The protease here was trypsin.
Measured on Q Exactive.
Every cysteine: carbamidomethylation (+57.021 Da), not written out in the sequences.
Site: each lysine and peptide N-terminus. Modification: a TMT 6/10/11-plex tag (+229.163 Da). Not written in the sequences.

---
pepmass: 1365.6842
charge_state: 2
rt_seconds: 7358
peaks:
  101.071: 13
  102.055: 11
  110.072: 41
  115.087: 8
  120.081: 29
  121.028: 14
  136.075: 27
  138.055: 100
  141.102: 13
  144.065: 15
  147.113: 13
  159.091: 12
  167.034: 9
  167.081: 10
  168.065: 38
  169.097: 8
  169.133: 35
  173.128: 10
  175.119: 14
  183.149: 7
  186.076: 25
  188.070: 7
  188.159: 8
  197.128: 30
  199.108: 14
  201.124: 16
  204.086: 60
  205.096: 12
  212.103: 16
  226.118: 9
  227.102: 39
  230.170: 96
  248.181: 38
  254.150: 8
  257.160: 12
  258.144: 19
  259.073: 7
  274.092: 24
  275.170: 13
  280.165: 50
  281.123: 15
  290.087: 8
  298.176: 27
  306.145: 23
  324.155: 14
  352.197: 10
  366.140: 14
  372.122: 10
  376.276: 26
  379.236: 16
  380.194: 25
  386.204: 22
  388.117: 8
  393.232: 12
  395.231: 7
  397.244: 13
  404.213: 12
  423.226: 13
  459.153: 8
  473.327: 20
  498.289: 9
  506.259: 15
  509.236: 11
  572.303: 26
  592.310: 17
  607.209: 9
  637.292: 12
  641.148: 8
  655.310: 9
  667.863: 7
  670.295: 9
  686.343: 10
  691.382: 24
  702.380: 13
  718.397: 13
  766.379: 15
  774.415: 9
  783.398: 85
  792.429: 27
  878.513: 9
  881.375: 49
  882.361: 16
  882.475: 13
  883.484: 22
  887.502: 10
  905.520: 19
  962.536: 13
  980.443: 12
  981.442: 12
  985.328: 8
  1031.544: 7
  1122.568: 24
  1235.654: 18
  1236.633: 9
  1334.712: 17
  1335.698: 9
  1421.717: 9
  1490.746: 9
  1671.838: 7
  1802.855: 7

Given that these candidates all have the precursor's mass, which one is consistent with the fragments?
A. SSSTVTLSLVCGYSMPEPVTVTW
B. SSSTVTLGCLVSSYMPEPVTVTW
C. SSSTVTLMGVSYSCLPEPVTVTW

Chosen: B (SSSTVTLGCLVSSYMPEPVTVTW).

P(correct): 0.99
Fragment matches: 205.096: y1, 306.145: y2, 506.259: y4, 702.380: y6, 592.310: b4, 691.382: b5, 792.429: b6, 905.520: b7, 962.536: b8, 1122.568: b9, 1235.654: b10, 1334.712: b11, 1671.838: b14, 1802.855: b15, 774.415: b6-H2O, 887.502: b7-H2O, 1490.746: b13-H2O, 102.055: imm. E, 136.075: imm. Y, 159.091: imm. W, 230.170: intact tag